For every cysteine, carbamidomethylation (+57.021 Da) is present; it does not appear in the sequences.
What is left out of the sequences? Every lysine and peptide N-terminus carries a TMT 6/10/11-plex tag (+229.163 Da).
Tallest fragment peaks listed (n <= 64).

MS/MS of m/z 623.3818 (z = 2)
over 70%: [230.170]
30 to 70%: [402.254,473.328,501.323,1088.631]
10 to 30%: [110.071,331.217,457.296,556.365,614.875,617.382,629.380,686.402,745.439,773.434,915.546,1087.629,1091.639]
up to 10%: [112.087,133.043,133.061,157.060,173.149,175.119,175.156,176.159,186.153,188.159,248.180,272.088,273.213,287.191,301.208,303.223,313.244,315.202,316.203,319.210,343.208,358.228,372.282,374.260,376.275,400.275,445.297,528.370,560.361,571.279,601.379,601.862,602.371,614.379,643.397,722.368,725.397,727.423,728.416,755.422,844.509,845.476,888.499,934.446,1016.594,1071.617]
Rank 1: TAVQGSPK
Posterior probability: 99%
Modifications: only the fixed ones | Formula: C49[13C]8H98N12[15N]2O16 | Monoisotopic mass: 1244.7494 Da | Mass error: -0.3 ppm | Explained intensity: 59%
Ions assigned:
whole tag: 230.170
a1: 303.223
b1: 331.217
a2: 374.260
y1: 376.275
b2: 402.254
y2: 473.328
b3: 501.323
y3: 560.361
precursor-H2O^2+: 614.379
precursor-H2O^2+ 13C: 614.875
y4: 617.382
b4: 629.380
b5: 686.402
y5-H2O: 727.423
y5-NH3: 728.416
y5: 745.439
b6-H2O: 755.422
b6: 773.434
y6: 844.509
y7: 915.546

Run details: The sample was obtained from Bos taurus. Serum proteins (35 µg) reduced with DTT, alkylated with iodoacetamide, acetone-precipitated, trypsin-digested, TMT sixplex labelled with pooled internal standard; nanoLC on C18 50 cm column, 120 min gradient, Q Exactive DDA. Sample conditions: material: serum; time: 12-24 h after calving; mixed groups: retained placenta and physiologic puerperium samples plus pooled internal standard. Peptides were generated by digestion with trypsin. The instrument in this experiment was Q Exactive.